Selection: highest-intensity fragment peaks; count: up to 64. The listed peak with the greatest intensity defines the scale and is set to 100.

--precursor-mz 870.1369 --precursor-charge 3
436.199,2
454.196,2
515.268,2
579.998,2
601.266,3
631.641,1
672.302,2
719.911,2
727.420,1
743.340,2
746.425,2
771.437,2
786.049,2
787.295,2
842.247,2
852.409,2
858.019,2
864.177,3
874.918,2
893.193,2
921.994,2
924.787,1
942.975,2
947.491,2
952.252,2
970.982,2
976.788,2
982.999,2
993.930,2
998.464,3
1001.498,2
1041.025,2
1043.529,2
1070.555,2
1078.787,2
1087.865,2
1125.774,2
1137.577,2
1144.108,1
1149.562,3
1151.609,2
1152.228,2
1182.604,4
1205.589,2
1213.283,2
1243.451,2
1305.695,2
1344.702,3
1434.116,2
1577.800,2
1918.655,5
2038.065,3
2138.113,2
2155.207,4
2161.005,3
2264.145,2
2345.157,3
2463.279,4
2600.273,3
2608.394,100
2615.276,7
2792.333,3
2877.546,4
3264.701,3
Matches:
* (pyro)-QPSSAFAAFVKRAPSTWLTAYVVK [fairly high]
Modified residues: cyclisation to pyroglutamate on the N-terminus
Molecular formula: C124H186N30O32
Intensity explained: 49%
Protein match: Complement C3 (C3, P01024)
Taxon: Homo sapiens
Observed mass: 2607.389 Da
Order taken from the database: Q1-A5, F9-K11, R12-A13, P14-Y21, V22-K24
Ion assignments:
m/z 2608.394: p
m/z 2155.207: y19
m/z 1344.702: b13
m/z 601.266: b6
m/z 743.340: b8
m/z 454.196: b5
m/z 672.302: b7
m/z 746.425: y13 2+
m/z 2264.145: b21

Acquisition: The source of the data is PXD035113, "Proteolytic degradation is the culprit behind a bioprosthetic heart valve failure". Species of origin: Homo sapiens. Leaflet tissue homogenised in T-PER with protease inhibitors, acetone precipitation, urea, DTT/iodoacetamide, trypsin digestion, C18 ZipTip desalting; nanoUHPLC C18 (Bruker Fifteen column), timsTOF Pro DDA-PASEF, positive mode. The protease here was trypsin.